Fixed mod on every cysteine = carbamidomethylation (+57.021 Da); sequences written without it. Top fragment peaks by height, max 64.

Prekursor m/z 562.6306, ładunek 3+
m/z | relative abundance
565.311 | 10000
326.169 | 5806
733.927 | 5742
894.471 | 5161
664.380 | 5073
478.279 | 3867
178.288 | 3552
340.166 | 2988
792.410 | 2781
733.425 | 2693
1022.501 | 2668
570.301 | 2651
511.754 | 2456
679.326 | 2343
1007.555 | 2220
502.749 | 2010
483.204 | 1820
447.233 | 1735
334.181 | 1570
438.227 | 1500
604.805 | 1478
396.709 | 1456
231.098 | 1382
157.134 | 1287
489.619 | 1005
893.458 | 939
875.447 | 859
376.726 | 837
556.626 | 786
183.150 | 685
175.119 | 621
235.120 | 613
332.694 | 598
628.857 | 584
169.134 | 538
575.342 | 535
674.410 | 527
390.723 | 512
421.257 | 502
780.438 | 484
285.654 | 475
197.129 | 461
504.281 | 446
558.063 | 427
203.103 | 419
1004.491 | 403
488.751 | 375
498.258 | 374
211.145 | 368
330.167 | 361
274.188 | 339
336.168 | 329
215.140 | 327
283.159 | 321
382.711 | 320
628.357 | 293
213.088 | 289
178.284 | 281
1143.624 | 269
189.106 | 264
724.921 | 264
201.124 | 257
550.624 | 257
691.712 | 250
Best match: PHTM(+15.99)PVITEVSGFVR
Confidence in the match: very high, 99%
Bond coverage: 12 of 14
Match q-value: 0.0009
Precursor neutral mass: 1684.870 Da
Cleavage: one end was not made by the enzyme
Assigned peaks: y1 (175.119) | y2 (274.188) | y3 (421.257) | y4 (478.279) | y5 (565.311) | y5 2+ (283.159) | y6 (664.380) | y6 2+ (332.694) | y8 (894.471) | y9 (1007.555) | y9 2+ (504.281) | b2 (235.120) | b3 (336.168) | b4 (483.204) | b6 (679.326) | b6 2+ (340.166) | b7 (792.410) | b7 2+ (396.709) | b8 (893.458) | b8 2+ (447.233) | b9 (1022.501) | b9 2+ (511.754) | b11 2+ (604.805) | b8-H2O (875.447) | b8-H2O 2+ (438.227) | b9-H2O (1004.491) | b9-H2O 2+ (502.749) | precursor-H2O 3+ (556.626) | int(PV-CO) (169.134) | int(PV) (197.129) | int(TE-CO) (203.103) | int(TE-H2O) (213.088) | int(IT) (215.140) | int(TE) (231.098) | int(TEV) (330.167)

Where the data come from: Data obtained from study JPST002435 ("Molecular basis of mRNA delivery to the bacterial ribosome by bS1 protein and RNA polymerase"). Derived from Escherichia coli. Sample details: fraction: peptide SEC fraction 7. Digestion protease: trypsin. Instrument = Orbitrap Fusion Lumos; fragmentation = HCD.